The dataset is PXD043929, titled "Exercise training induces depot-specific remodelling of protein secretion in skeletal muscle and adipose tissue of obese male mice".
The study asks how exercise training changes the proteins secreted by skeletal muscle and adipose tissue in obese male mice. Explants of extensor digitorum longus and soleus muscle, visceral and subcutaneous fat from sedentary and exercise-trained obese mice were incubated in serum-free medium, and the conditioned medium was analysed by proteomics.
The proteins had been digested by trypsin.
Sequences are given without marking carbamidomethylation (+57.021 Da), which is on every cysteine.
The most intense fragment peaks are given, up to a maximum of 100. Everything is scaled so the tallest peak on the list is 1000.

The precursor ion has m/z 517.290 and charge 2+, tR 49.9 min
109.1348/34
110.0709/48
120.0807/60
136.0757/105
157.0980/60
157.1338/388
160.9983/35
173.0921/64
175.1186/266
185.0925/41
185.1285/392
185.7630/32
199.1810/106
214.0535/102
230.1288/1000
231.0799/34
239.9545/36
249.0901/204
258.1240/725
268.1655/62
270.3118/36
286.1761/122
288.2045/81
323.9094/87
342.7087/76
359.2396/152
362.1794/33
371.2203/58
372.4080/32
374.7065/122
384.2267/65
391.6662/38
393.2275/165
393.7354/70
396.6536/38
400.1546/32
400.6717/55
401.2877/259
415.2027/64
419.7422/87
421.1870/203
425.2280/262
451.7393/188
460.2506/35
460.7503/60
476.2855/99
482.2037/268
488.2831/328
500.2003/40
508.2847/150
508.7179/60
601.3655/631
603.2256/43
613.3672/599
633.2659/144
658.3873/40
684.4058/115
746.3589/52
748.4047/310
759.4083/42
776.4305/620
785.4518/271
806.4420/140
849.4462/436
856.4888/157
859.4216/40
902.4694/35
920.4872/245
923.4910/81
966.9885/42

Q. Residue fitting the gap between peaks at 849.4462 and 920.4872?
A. The separation is 71.0410, consistent with alanine (A) at residue mass 71.0371.

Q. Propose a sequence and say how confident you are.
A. LATM(+15.99)LEALR
Confidence: 0.99

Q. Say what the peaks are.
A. 157.1338 is a2+, 175.1186 is y1+, 185.1285 is b2+, 268.1655 is b3-H2O+, 286.1761 is b3+, 288.2045 is y2+, 342.7087 is y6-CH4SO++, 359.2396 is y3+, 374.7065 is y6++, 393.2275 is y7-CH4SO++, 415.2027 is b4-H2O+, 425.2280 is y7++, 451.7393 is y8-H2O++, 460.7503 is y8++, 488.2831 is y4+, 508.2847 is parent-H2O++, 601.3655 is y5+, 684.4058 is y6-CH4SO+, 748.4047 is y6+, 785.4518 is y7-CH4SO+, 849.4462 is y7+, 856.4888 is y8-CH4SO+, 902.4694 is y8-H2O+, 920.4872 is y8+

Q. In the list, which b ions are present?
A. b2 and b3.